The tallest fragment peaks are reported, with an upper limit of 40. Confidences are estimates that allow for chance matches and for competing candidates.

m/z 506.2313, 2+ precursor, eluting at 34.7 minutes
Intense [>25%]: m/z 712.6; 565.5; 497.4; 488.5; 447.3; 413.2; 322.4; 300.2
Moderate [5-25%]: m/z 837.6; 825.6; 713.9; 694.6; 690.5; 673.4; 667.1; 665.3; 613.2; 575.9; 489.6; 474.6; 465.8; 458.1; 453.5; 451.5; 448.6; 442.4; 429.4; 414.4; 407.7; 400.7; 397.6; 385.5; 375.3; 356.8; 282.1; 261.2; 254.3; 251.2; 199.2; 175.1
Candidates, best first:
1) DAIM[Oxidation]NEFR 99%
Modified residues: oxidation on M4
Elemental formula: C42H66N12O15S
Intensity explained: 68%
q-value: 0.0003
Neutral mass: 1010.448 Da
What each peak is:
m/z 175.1: y1 +R
m/z 322.4: y2 +F
m/z 451.5: y3 +E
m/z 565.5: y4 +N
m/z 712.6: y5 +M[Oxidation]
m/z 356.8: y5^2+
m/z 825.6: y6 +I
m/z 413.2: y6^2+
m/z 300.2: b3 +DAI
m/z 447.3: b4 +M[Oxidation]
m/z 690.5: b6 +NE
m/z 837.6: b7 +F
m/z 694.6: y5-H2O
m/z 282.1: b3-H2O
m/z 429.4: b4-H2O
m/z 673.4: b6-NH3
m/z 497.4: prec-H2O^2+

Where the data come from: Source organism: Arabidopsis thaliana. The sample: material: plasma membrane fraction, GFP-trap co-immunoprecipitate. enzyme=trypsin. The instrument was LTQ Orbitrap Elite, and the fragmentation method was CID. The fragment scans are low resolution (about ±0.5 m/z).